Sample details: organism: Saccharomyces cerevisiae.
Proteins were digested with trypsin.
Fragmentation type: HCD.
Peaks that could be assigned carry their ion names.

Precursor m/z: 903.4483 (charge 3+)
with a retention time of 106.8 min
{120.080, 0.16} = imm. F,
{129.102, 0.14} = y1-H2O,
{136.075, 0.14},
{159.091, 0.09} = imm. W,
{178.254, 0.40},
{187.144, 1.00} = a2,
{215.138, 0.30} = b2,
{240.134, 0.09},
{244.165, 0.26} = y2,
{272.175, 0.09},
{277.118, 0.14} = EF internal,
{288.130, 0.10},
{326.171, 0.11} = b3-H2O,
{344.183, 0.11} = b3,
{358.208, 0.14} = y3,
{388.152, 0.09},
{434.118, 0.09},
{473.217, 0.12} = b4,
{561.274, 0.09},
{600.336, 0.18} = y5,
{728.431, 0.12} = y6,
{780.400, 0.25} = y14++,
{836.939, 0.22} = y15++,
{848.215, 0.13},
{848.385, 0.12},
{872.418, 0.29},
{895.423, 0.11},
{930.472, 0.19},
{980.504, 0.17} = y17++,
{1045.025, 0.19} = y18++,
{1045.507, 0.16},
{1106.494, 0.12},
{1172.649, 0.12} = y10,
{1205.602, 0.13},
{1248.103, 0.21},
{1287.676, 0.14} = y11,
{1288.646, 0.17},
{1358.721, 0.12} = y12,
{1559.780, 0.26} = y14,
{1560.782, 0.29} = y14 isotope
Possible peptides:
1. TIEEFETWLSNADTETLKLENPK, confident
Formula: C120H186N28O43 | Calculated mass: 2707.3229 Da | Precursor mass error: +0.1 ppm | Explained intensity: 63% | Bonds covered: 14 of 22 | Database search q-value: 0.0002 | Observed mass: 2707.323 Da